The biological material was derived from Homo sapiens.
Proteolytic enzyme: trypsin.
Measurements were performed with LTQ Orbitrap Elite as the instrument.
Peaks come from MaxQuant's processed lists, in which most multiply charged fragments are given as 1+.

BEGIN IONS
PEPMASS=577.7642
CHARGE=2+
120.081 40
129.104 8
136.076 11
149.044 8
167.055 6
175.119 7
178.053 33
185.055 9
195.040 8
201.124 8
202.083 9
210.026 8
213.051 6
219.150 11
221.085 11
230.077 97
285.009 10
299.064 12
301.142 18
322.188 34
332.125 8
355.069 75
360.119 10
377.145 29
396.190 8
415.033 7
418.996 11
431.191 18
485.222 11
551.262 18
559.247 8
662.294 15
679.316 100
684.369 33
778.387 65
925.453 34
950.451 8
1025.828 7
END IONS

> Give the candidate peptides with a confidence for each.
DNFVQNDFR, 0.99

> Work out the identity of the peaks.
immonium F at 120.081; y1 at 175.119; a2 at 202.083; b2-NH3 at 213.051; b2 at 230.077; y2 at 322.188; b3-NH3 at 360.119; b3 at 377.145; y4 at 551.262; y5-NH3 at 662.294; y5 at 679.316; y6 at 778.387; y7 at 925.453